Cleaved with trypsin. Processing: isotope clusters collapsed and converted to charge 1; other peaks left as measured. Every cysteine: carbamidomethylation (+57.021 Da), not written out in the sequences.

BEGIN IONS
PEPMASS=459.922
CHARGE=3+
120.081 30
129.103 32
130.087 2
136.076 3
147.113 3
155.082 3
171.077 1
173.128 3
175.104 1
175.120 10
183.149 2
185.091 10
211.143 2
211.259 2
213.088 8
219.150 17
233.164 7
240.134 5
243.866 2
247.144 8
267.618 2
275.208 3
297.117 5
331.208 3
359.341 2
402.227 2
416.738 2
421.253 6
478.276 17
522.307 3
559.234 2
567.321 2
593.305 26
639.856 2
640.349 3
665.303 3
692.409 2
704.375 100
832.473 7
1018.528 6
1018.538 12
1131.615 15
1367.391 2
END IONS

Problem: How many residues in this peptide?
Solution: Number of residues: 12.

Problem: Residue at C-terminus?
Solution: R, arginine.

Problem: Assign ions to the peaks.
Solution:
- y1, 175.120
- y3, 421.253
- y6, 704.375
- y7, 832.473
- y7++, 416.738
- y9, 1018.528
- y10, 1131.615
- y11++, 639.856
- b2, 247.144
- a2, 219.150
- Imm-F, 120.081

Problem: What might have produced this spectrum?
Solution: VFLGEKPADVFR (99%)

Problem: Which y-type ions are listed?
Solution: y1, y3, y6, y7, y9, y10 and y11.

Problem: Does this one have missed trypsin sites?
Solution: Zero missed sites.

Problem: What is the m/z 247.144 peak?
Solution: Identity of m/z 247.144: b2 - the first 2 residues (VF), charge 1+.

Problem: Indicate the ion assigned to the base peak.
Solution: The ion at m/z 704.375 is y6, corresponding to the last 6 residues (PADVFR), charge 1+.